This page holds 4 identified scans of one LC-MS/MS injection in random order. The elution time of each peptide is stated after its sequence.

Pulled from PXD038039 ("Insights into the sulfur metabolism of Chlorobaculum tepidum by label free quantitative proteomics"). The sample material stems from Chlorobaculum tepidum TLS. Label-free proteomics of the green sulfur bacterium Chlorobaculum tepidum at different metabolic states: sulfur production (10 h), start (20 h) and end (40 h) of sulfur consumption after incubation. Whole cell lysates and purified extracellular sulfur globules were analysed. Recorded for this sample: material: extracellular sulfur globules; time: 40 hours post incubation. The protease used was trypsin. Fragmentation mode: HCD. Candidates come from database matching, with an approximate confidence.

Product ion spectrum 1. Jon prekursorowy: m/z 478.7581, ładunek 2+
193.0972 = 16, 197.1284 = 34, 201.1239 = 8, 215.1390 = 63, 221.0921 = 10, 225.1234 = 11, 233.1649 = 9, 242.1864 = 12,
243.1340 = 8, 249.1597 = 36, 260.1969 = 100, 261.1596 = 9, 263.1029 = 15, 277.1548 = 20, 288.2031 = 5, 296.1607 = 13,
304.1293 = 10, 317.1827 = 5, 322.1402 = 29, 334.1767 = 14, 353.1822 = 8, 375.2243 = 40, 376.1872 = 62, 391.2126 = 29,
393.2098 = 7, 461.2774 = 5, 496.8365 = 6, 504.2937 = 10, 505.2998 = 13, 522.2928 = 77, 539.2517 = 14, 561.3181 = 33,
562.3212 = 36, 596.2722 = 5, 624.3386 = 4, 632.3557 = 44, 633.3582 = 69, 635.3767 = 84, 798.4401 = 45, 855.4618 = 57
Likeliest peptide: TGYLFDLK (prob. 99%)
Identified fragments:
193.0972 = 16 (internal-GY-CO), 197.1284 = 34 (unassigned), 201.1239 = 8 (unassigned), 215.1390 = 63 (unassigned), 221.0921 = 10 (internal-GY), 225.1234 = 11 (unassigned), 233.1649 = 9 (internal-LF-CO), 242.1864 = 12 (y2-H2O),
243.1340 = 8 (unassigned), 249.1597 = 36 (internal-YL-CO), 260.1969 = 100 (y2), 261.1596 = 9 (internal-LF), 263.1029 = 15 (internal-FD), 277.1548 = 20 (internal-YL), 288.2031 = 5 (unassigned), 296.1607 = 13 (unassigned),
304.1293 = 10 (b3-H2O), 317.1827 = 5 (unassigned), 322.1402 = 29 (b3), 334.1767 = 14 (internal-GYL), 353.1822 = 8 (unassigned), 375.2243 = 40 (y3), 376.1872 = 62 (internal-LFD), 391.2126 = 29 (y6-NH3²⁺),
393.2098 = 7 (unassigned), 461.2774 = 5 (unassigned), 496.8365 = 6 (unassigned), 504.2937 = 10 (unassigned), 505.2998 = 13 (unassigned), 522.2928 = 77 (y4), 539.2517 = 14 (internal-YLFD), 561.3181 = 33 (unassigned),
562.3212 = 36 (unassigned), 596.2722 = 5 (unassigned), 624.3386 = 4 (unassigned), 632.3557 = 44 (unassigned), 633.3582 = 69 (unassigned), 635.3767 = 84 (y5), 798.4401 = 45 (y6), 855.4618 = 57 (y7)
tR = 42.8 min

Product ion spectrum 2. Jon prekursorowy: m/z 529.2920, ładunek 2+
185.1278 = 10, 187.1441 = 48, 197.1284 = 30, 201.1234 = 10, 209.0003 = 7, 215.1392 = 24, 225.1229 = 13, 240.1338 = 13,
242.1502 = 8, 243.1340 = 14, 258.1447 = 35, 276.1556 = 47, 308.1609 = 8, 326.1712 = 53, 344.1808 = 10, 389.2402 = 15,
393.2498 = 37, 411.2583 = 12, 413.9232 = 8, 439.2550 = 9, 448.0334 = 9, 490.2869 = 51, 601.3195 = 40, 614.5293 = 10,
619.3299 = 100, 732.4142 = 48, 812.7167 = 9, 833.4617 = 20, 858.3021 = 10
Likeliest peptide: (pyro)-QLTLETIEK (prob. 99%)
Identified fragments:
185.1278 = 10 (unassigned), 187.1441 = 48 (internal-LT-CO), 197.1284 = 30 (a2), 201.1234 = 10 (unassigned), 209.0003 = 7 (unassigned), 215.1392 = 24 (internal-LT), 225.1229 = 13 (b2), 240.1338 = 13 (unassigned),
242.1502 = 8 (unassigned), 243.1340 = 14 (internal-LE), 258.1447 = 35 (y2-H2O), 276.1556 = 47 (y2), 308.1609 = 8 (b3-H2O), 326.1712 = 53 (b3), 344.1808 = 10 (internal-TLE), 389.2402 = 15 (y3),
393.2498 = 37 (unassigned), 411.2583 = 12 (a4), 413.9232 = 8 (unassigned), 439.2550 = 9 (b4), 448.0334 = 9 (unassigned), 490.2869 = 51 (y4), 601.3195 = 40 (y5-H2O), 614.5293 = 10 (unassigned),
619.3299 = 100 (y5), 732.4142 = 48 (y6), 812.7167 = 9 (unassigned), 833.4617 = 20 (y7), 858.3021 = 10 (unassigned)
tR = 43.9 min

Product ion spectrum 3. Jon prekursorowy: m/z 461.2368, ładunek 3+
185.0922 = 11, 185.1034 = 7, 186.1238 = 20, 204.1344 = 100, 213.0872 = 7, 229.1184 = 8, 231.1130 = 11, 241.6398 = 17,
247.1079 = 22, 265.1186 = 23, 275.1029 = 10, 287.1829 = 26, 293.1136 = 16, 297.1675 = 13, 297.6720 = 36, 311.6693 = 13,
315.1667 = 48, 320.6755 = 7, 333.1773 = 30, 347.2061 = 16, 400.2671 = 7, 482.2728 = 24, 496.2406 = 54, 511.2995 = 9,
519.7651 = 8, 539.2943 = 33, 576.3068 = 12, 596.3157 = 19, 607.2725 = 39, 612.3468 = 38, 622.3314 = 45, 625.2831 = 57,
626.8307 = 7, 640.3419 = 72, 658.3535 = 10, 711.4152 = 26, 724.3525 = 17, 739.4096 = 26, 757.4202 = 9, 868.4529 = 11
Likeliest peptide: ETIRGTVEYEGK (prob. 99%)
Identified fragments:
185.0922 = 11 (unassigned), 185.1034 = 7 (unassigned), 186.1238 = 20 (y2-H2O), 204.1344 = 100 (y2), 213.0872 = 7 (b2-H2O), 229.1184 = 8 (internal-VE), 231.1130 = 11 (unassigned), 241.6398 = 17 (b4-H2O²⁺),
247.1079 = 22 (unassigned), 265.1186 = 23 (internal-EY-CO), 275.1029 = 10 (internal-EY-H2O), 287.1829 = 26 (unassigned), 293.1136 = 16 (internal-EY), 297.1675 = 13 (unassigned), 297.6720 = 36 (unassigned), 311.6693 = 13 (unassigned),
315.1667 = 48 (y3-H2O), 320.6755 = 7 (b6-H2O²⁺), 333.1773 = 30 (y3), 347.2061 = 16 (unassigned), 400.2671 = 7 (unassigned), 482.2728 = 24 (b4-H2O), 496.2406 = 54 (y4), 511.2995 = 9 (unassigned),
519.7651 = 8 (y9²⁺), 539.2943 = 33 (b5-H2O), 576.3068 = 12 (y10²⁺), 596.3157 = 19 (unassigned), 607.2725 = 39 (y5-H2O), 612.3468 = 38 (unassigned), 622.3314 = 45 (unassigned), 625.2831 = 57 (y5),
626.8307 = 7 (y11²⁺), 640.3419 = 72 (b6-H2O), 658.3535 = 10 (b6), 711.4152 = 26 (unassigned), 724.3525 = 17 (y6), 739.4096 = 26 (b7-H2O), 757.4202 = 9 (b7), 868.4529 = 11 (b8-H2O)
tR = 28.4 min

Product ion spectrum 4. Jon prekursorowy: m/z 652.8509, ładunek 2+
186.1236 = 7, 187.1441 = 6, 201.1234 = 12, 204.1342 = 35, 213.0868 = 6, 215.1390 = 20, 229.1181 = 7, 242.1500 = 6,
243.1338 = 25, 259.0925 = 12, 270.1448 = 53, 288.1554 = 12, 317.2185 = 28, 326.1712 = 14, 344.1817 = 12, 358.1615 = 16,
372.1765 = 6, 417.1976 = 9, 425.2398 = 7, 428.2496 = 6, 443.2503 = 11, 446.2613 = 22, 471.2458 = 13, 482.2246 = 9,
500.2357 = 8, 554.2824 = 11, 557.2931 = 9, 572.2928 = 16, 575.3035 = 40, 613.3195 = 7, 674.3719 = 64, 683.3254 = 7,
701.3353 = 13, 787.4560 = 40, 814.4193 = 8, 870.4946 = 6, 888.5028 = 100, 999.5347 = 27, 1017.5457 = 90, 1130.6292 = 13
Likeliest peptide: SSIETLVEEIGK (prob. 99%)
Identified fragments:
186.1236 = 7 (y2-H2O), 187.1441 = 6 (internal-TL-CO), 201.1234 = 12 (internal-SI), 204.1342 = 35 (y2), 213.0868 = 6 (unassigned), 215.1390 = 20 (internal-TL), 229.1181 = 7 (internal-VE), 242.1500 = 6 (unassigned),
243.1338 = 25 (internal-IE), 259.0925 = 12 (internal-EE), 270.1448 = 53 (b3-H2O), 288.1554 = 12 (b3), 317.2185 = 28 (y3), 326.1712 = 14 (internal-IET-H2O), 344.1817 = 12 (internal-IET), 358.1615 = 16 (internal-VEE),
372.1765 = 6 (internal-EEI), 417.1976 = 9 (b4), 425.2398 = 7 (unassigned), 428.2496 = 6 (y4-H2O), 443.2503 = 11 (internal-ETLV), 446.2613 = 22 (y4), 471.2458 = 13 (internal-LVEE), 482.2246 = 9 (unassigned),
500.2357 = 8 (b5-H2O), 554.2824 = 11 (unassigned), 557.2931 = 9 (y5-H2O), 572.2928 = 16 (unassigned), 575.3035 = 40 (y5), 613.3195 = 7 (b6-H2O), 674.3719 = 64 (y6), 683.3254 = 7 (unassigned),
701.3353 = 13 (unassigned), 787.4560 = 40 (y7), 814.4193 = 8 (unassigned), 870.4946 = 6 (y8-H2O), 888.5028 = 100 (y8), 999.5347 = 27 (y9-H2O), 1017.5457 = 90 (y9), 1130.6292 = 13 (y10)
tR = 46.6 min